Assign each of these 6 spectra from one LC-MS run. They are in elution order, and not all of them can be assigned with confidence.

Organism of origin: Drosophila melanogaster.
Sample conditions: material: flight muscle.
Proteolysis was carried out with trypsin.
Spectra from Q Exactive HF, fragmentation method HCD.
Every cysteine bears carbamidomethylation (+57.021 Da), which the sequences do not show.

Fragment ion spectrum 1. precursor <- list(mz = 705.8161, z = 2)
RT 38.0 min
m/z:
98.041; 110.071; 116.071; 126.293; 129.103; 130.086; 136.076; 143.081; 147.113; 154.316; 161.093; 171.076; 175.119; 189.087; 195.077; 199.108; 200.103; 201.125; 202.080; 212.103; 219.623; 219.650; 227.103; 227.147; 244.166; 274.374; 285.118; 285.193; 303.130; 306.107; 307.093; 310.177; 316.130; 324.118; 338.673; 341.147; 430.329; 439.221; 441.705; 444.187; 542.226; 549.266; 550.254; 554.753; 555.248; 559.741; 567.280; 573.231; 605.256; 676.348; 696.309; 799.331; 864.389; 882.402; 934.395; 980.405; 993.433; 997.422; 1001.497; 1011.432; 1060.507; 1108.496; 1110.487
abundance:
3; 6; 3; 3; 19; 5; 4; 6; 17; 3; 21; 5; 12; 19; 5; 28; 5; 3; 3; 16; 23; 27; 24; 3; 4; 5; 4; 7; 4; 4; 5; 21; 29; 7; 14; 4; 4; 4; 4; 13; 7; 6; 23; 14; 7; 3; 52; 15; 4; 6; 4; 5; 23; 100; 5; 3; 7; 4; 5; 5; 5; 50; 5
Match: no confident match

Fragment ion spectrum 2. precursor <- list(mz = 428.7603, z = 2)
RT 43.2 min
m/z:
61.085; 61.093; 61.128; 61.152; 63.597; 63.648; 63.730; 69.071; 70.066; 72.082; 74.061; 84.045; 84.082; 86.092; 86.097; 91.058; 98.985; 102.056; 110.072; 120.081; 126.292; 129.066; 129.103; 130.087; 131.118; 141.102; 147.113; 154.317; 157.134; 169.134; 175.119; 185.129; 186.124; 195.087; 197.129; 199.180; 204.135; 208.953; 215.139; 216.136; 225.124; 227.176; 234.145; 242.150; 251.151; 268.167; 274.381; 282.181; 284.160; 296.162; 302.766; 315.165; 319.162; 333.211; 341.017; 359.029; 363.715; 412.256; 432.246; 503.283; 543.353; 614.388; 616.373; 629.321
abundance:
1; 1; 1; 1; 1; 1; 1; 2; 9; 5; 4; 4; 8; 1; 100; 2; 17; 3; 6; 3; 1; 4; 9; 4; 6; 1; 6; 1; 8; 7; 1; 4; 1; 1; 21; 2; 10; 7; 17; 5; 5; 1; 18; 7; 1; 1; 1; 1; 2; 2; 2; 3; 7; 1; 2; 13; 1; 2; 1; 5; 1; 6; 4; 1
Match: EIALPVSK (80%)
Fragment matches: P immonium (70.066); V immonium (72.082); E-H2O immonium (84.045); K-NH3 immonium (84.082); L/I immonium (86.097); a1 (102.056); y1-H2O (129.103); y1-NH3 (130.087); y1 (147.113); IA-CO internal (157.134); PV-CO internal (169.134); IA internal (185.129); PV internal (197.129); a2 (215.139); y2-H2O (216.136); b2-H2O (225.124); y2 (234.145); ALP internal (282.181); PVS internal (284.160); b3-H2O (296.162); y3 (333.211); y4-H2O (412.256); y5 (543.353); y6 (614.388)

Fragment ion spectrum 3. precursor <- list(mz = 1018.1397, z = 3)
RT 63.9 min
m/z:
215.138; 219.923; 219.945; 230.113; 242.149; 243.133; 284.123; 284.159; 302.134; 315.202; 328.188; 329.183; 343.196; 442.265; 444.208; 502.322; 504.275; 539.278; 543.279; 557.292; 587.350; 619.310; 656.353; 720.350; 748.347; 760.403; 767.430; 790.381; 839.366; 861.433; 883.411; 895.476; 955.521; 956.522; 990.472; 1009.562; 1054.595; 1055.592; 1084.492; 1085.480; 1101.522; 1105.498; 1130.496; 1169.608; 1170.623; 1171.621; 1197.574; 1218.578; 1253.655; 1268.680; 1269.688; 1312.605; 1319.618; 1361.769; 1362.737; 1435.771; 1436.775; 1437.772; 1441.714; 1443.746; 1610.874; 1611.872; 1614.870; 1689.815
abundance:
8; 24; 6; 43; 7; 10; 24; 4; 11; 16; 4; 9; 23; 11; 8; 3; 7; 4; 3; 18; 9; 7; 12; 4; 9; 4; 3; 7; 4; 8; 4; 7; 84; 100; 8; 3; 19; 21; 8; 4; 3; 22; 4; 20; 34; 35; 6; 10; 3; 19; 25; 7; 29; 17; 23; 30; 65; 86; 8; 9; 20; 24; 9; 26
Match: ATELPLECTTHGFSPVDLSNYTQQESK (90%)
Formula: C131H202N34O48S
Calculated monoisotopic mass: 3051.4131 Da
Matched intensity: 9%
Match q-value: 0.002
Fragment matches: b3-H2O (284.123); b3 (302.134); y5 (619.310); y6 (720.350); y7 (883.411); y9 (1084.492); y10 (1197.574); y11 (1312.605); y23++ (1319.618)

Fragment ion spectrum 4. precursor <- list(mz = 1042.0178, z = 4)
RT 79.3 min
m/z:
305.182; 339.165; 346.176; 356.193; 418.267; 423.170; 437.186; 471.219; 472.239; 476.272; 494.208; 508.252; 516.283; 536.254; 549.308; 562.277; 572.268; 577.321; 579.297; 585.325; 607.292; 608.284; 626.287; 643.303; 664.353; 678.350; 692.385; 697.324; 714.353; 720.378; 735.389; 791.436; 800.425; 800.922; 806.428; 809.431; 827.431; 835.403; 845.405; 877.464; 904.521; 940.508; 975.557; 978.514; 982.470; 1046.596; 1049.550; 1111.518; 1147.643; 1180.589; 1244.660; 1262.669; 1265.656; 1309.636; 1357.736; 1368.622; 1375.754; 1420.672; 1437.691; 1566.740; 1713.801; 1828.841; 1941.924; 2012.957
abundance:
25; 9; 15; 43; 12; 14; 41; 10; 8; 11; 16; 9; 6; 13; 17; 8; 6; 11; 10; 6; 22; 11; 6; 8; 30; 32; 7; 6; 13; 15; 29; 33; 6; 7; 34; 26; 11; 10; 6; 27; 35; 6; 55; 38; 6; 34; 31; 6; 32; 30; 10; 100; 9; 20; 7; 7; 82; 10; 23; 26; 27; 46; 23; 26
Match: no reliable match

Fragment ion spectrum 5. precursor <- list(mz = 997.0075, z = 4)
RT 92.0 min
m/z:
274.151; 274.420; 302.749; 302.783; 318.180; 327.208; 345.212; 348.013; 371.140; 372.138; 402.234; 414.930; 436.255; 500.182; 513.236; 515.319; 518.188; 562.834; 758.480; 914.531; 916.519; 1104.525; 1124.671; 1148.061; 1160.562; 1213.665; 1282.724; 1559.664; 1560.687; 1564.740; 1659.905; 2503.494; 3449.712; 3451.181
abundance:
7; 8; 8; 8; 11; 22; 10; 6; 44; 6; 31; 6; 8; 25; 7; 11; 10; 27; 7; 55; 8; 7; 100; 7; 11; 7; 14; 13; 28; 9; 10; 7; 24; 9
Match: unassigned

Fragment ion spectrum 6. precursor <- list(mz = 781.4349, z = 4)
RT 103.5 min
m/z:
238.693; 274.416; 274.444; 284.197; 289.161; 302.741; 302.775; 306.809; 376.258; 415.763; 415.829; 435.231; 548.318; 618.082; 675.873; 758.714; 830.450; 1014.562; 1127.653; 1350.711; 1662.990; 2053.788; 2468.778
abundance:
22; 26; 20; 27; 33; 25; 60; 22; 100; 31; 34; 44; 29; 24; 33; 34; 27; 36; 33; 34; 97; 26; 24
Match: not identified